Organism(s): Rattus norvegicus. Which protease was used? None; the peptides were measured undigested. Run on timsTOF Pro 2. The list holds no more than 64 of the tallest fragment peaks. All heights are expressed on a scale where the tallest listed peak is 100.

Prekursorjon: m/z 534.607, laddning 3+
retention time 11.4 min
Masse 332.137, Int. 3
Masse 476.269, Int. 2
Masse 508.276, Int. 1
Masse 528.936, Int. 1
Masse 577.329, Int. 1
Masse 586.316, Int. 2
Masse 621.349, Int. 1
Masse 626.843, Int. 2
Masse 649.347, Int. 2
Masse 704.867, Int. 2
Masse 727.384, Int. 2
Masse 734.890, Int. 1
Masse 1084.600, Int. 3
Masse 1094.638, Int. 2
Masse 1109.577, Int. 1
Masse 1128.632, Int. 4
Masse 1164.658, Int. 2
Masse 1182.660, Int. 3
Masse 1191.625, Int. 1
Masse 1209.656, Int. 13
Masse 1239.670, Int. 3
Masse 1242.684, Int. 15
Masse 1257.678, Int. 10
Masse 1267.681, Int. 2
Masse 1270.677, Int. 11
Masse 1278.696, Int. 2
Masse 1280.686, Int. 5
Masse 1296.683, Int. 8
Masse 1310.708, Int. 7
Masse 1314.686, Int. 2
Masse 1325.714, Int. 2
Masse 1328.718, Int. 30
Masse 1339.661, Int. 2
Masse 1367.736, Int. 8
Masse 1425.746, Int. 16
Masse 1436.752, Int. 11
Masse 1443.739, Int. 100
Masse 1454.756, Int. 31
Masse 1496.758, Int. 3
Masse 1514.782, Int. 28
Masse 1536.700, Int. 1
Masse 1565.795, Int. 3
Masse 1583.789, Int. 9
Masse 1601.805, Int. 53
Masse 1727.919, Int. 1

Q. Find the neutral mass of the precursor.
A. Taking the proton mass 1.00728 off the m/z and then multiplying by 3 gives 1600.799 Da.

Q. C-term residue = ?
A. Glutamate (E).

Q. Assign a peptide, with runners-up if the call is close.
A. SADAEVARRKSVPSE (0.99)

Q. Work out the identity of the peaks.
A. y(3) = 332.137, parent-NH3+++ = 528.936, b(11)++ = 586.316, b(12)-H2O++ = 626.843, b(10) = 1084.600, y(10) = 1128.632, y(11)-H2O = 1239.670, a(12) = 1242.684, y(11) = 1257.678, b(12) = 1270.677, y(12)-H2O = 1310.708, y(12) = 1328.718, b(13) = 1367.736, y(13)-H2O = 1425.746, b(14)-H2O = 1436.752, y(13) = 1443.739, b(14) = 1454.756, y(14)-H2O = 1496.758, y(14) = 1514.782, parent = 1601.805